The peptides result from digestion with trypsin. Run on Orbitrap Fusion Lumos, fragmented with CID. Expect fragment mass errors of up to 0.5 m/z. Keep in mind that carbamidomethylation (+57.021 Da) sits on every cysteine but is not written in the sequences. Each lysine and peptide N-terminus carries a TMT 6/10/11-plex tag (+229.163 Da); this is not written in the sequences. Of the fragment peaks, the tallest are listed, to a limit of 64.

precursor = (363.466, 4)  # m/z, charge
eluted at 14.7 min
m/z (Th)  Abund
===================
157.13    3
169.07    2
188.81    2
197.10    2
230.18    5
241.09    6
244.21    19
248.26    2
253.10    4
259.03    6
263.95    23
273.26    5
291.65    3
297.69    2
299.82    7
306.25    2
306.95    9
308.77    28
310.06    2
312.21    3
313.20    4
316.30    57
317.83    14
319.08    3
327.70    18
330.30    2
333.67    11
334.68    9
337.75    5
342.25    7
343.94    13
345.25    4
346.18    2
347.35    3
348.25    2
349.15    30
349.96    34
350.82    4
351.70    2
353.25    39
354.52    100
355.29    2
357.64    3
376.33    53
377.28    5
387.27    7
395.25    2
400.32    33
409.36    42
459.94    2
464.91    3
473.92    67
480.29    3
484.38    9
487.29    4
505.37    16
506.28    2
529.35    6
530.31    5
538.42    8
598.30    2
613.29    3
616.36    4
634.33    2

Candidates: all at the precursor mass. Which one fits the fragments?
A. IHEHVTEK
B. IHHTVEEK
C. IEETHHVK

Option B. The number of matched b and y ions is 10 for A, 14 for B and 4 for C.

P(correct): 90%
Peaks accounted for: 376.33 y1 +K, 505.37 y2 +E, 317.83 y3 2+ +E, 480.29 b2 +IH, 409.36 b5 2+ +HTV, 473.92 b6 2+ +E, 316.30 b6 3+, 538.42 b7 2+ +E, 400.32 b5-H2O 2+, 377.28 y1 isotope, 506.28 y2 isotope